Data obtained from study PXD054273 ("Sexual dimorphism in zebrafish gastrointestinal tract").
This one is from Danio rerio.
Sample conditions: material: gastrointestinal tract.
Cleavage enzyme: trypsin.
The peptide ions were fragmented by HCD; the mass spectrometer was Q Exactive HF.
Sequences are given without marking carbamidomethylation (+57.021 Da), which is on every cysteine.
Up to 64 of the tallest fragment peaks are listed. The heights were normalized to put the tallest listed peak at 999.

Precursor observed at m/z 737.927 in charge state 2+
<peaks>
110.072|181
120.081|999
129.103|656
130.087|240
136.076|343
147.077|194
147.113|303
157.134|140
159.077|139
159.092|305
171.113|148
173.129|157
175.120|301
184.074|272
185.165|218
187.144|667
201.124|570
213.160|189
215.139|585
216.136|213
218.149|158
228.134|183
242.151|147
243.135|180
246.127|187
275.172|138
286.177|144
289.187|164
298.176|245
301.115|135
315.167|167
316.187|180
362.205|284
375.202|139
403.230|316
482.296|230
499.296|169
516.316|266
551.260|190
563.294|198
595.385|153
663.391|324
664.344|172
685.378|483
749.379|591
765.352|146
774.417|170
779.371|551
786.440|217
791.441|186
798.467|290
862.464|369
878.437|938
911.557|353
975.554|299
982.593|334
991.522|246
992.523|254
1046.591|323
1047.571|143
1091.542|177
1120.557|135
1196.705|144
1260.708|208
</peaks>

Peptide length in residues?
Residue count: 12.

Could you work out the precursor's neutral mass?
Mass (neutral) 1473.839 Da, computed as (m/z − 1.00728) × 2.

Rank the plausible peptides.
TLTLALLWQLM[+15.9949]R 0.99

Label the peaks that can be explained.
159.092 W immonium, 175.120 y1, 187.144 a2, 215.139 b2, 286.177 internal TLA, 298.176 b3-H2O, 316.187 b3, 482.296 b5-H2O, 563.294 y4, 595.385 b6-H2O, 685.378 y5-CH4SO, 749.379 y5, 798.467 y6-CH4SO, 862.464 y6, 975.554 y7, 982.593 y8-CH4SO, 1046.591 y8, 1260.708 y10
Probable co-eluting peptide: LGEHNIDVLEGNEQFINAAK [z=3] - 147.113 y1, 171.113 b2, 218.149 y2, 289.187 y3, 403.230 y4, 516.316 y5, 551.260 b5, 664.344 b6, 779.371 b7, 791.441 y7, 878.437 b8, 991.522 b9